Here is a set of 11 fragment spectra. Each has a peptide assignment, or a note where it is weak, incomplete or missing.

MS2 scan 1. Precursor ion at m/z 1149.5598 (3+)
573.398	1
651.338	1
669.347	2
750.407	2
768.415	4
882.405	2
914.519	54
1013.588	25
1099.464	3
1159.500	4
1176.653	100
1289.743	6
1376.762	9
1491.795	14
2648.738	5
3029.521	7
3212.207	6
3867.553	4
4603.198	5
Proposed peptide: M[+15.9949]TDKYNLNYEEYDFLDSIYVPEDTLLVK (confidence 60%) or M[+15.9949]TDKYNLNYEEYDFLDSIYVPEDTILVK (confidence 30%)
Leucine and isoleucine cannot be told apart here.
Peaks accounted for (best match): {"573.398": "y5", "914.519": "y8", "1013.588": "y9", "1176.653": "y10", "1289.743": "y11", "1376.762": "y12", "1491.795": "y13", "882.405": "b7", "1159.500": "b9", "669.347": "int. PEDTLL"}

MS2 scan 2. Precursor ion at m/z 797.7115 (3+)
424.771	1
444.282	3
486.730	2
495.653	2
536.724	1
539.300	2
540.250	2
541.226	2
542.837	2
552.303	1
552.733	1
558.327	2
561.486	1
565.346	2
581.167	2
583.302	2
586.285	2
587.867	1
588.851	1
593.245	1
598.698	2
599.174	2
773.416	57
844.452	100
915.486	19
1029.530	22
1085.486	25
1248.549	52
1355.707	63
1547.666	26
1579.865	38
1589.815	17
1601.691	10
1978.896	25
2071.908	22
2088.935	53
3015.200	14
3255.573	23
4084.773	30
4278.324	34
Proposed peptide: NGLQEEEREYNNAASQNSLPK (confidence 90%)
Explained intensity: 51%; Bonds covered: 9 of 20; Species: Clostridioides difficile
Peaks accounted for: {"444.282": "y4", "558.327": "y5", "773.416": "y7", "844.452": "y8", "915.486": "y9", "1029.530": "y10", "1978.896": "y17", "1085.486": "b9", "1248.549": "b10", "1547.666": "b13", "1601.691": "b14-NH3"}

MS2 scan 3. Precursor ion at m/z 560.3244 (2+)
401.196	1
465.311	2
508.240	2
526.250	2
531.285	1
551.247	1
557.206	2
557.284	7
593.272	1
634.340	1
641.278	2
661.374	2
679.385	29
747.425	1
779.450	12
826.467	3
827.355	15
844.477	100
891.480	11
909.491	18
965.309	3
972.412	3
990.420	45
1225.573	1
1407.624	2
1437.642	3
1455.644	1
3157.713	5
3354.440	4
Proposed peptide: FKPLVDSSVK (confidence 90%)
Explained intensity: 38%; Bonds covered: 3 of 9; Species: Clostridioides difficile
Peaks accounted for: {"634.340": "y6", "747.425": "y7", "844.477": "y8", "826.467": "y8-H2O"}

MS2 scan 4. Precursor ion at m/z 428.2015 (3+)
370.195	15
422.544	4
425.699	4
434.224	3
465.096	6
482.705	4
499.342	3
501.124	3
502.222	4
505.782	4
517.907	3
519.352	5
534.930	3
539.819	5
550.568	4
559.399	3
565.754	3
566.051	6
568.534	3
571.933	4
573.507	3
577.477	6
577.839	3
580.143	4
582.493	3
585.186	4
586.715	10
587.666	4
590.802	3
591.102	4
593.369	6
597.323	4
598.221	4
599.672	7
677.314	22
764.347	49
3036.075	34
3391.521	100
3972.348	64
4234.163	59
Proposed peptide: HIHMSNEDATK (confidence 90%)
Explained intensity: 19%; Bonds covered: 4 of 10; Species: Clostridioides difficile
Peaks accounted for: {"434.224": "y4", "677.314": "y6", "764.347": "y7", "482.705": "b8^2", "370.195": "b3-H2O"}

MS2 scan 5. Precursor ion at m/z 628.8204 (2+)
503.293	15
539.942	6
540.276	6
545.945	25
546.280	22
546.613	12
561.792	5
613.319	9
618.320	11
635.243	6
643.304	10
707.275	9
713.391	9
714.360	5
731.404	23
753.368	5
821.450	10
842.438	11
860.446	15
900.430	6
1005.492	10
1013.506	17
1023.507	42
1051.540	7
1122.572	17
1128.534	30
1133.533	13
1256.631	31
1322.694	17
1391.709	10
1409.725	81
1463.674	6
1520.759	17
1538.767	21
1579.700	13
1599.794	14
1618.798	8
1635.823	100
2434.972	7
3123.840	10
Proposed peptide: KDLEQWYFK (confidence 90%)
Explained intensity: 12%; Bonds covered: 3 of 8; Species: Clostridioides difficile
Peaks accounted for: {"900.430": "y6", "1013.506": "y7", "1128.534": "y8", "1256.631": "p"}

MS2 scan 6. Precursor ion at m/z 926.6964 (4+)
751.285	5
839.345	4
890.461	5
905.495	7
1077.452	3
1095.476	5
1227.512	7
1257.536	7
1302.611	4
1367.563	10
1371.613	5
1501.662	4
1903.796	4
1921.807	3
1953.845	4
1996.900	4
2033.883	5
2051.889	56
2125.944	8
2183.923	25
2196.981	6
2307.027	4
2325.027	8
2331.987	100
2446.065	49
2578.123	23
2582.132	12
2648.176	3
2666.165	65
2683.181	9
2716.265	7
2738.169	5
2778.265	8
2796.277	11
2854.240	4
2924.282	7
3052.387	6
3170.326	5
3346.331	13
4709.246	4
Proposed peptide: TSEFLWQEGHTLHETAEEAQEETIQQLEVYK (confidence 60%) or anything else (confidence 40%)
Peaks accounted for: {"1996.900": "b17", "2125.944": "b18", "2196.981": "b19", "2325.027": "b20", "890.461": "y7-NH3", "2307.027": "b20-H2O", "2666.165": "b23-H2O"}

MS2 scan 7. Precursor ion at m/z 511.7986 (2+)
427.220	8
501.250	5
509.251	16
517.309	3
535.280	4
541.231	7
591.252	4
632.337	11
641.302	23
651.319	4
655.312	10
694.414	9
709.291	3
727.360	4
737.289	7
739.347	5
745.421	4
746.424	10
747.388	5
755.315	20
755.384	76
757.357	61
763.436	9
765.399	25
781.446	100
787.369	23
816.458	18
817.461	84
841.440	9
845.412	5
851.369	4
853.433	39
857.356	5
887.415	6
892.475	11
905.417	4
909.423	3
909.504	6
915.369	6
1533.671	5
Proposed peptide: IQSFVTSLK (confidence 90%)
Explained intensity: 20%; Bonds covered: 3 of 8; Species: Clostridioides difficile
Peaks accounted for: {"694.414": "y6", "781.446": "y7", "909.504": "y8", "763.436": "y7-H2O", "892.475": "y8-NH3"}

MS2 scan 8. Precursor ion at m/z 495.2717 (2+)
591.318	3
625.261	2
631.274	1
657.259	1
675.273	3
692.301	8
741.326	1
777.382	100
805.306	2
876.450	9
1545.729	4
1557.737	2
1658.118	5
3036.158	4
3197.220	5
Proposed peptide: IVGEAMLEK (confidence 90%)
Explained intensity: 74%; Bonds covered: 3 of 8; Species: Clostridioides difficile
Peaks accounted for: {"591.318": "y5", "777.382": "y7", "876.450": "y8"}

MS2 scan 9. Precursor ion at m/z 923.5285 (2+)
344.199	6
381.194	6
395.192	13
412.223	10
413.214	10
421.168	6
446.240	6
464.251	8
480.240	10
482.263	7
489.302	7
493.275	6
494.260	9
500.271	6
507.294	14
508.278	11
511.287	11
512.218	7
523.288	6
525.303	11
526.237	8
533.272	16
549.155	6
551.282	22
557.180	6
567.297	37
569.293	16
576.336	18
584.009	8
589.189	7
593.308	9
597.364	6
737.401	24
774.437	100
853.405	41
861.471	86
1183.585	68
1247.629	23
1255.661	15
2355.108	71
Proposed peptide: VMLVSTGALLSPTSTLQK (confidence 90%)
Explained intensity: 30%; Bonds covered: 5 of 17; Species: Clostridioides difficile
Peaks accounted for: {"489.302": "y4", "576.336": "y5", "774.437": "y7", "861.471": "y8", "344.199": "b3", "500.271": "int. PTSTL"}

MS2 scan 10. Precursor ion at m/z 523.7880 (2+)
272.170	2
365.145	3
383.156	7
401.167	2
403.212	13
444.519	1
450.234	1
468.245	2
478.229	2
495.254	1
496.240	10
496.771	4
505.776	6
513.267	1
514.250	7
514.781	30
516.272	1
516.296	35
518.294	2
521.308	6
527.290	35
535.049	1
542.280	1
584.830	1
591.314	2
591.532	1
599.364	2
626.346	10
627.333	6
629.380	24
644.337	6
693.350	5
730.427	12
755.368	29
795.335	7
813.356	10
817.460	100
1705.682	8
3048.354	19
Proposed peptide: QTSTLLMPR (confidence 99%)
Explained intensity: 58%; Bonds covered: 6 of 8; Species: Clostridioides difficile
Peaks accounted for: {"272.170": "y2", "403.212": "y3", "516.296": "y4", "629.380": "y5", "730.427": "y6", "817.460": "y7", "401.167": "b4-NH3", "513.267": "b5-H2O", "514.250": "b5-NH3", "626.346": "b6-H2O", "627.333": "b6-NH3", "514.781": "p-H2O^2"}

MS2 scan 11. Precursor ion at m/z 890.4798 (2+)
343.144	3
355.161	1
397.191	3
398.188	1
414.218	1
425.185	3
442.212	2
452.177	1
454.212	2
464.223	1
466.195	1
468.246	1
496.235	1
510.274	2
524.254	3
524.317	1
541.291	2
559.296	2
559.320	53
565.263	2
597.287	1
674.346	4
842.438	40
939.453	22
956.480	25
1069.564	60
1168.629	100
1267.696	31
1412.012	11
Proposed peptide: GIPNMVVLNPADALEAR (confidence 90%)
Explained intensity: 90%; Bonds covered: 7 of 16; Species: Clostridioides difficile
Peaks accounted for: {"559.320": "y5", "674.346": "y6", "842.438": "y8", "956.480": "y9", "1069.564": "y10", "1168.629": "y11", "1267.696": "y12", "939.453": "y9-NH3", "343.144": "int. PNM", "355.161": "int. PADA", "442.212": "int. PNMV", "468.246": "int. PADAL", "597.287": "int. PADALE"}

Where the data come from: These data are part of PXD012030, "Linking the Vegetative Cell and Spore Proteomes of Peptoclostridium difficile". The biological source of the sample is Clostridioides difficile 630. The study compares the proteomes of Peptoclostridium difficile vegetative cells and spores. 15N-labelled vegetative cells are mixed with unlabelled spores for relative quantification of proteins shared or specific to each cell form. Conditions of this sample: strain: 630; method: 15N metabolic labelling; ZIC-HILIC fractionation; nanoLC FT-ICR MS/MS. Digestion of the proteins employed trypsin.